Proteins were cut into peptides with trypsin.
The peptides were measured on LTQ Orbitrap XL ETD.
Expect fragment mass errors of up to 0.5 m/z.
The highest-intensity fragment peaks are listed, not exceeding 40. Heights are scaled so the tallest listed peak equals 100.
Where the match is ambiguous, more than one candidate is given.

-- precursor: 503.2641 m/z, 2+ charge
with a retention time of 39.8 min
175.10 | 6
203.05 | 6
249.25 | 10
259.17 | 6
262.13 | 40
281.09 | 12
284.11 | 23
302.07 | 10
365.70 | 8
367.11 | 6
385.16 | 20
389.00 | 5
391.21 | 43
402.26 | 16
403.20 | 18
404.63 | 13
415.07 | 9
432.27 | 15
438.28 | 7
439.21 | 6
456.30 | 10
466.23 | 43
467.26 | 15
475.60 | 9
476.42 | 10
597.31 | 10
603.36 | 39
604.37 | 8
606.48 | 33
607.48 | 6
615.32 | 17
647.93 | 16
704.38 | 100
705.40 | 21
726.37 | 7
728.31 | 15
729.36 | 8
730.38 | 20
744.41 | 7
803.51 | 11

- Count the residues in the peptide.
  9 residues in total.

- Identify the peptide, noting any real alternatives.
  DSVTVLESR
ID confidence: high, 99%
Lower-ranked matches: none

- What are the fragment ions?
  * 203.05 = b2
* 262.13 = y2
* 284.11 = b3-H2O
* 302.07 = b3
* 385.16 = b4-H2O
* 391.21 = y3
* 402.26 = y7^2+
* 403.20 = b4
* 597.31 = b6-H2O
* 603.36 = y5
* 604.37 = y5 isotope
* 615.32 = b6
* 704.38 = y6
* 705.40 = y6 isotope
* 726.37 = b7-H2O
* 744.41 = b7
* 803.51 = y7

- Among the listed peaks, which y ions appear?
  y2, y3, y5, y6 and y7.

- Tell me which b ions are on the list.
  b2, b3, b4, b6 and b7.

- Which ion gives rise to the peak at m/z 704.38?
  The peak at m/z 704.38 is the ion y6, which here means the last 6 residues (TVLESR), charge 1+.

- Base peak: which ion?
  The peak at m/z 704.38 is y6: the last 6 residues (TVLESR), charge 1+.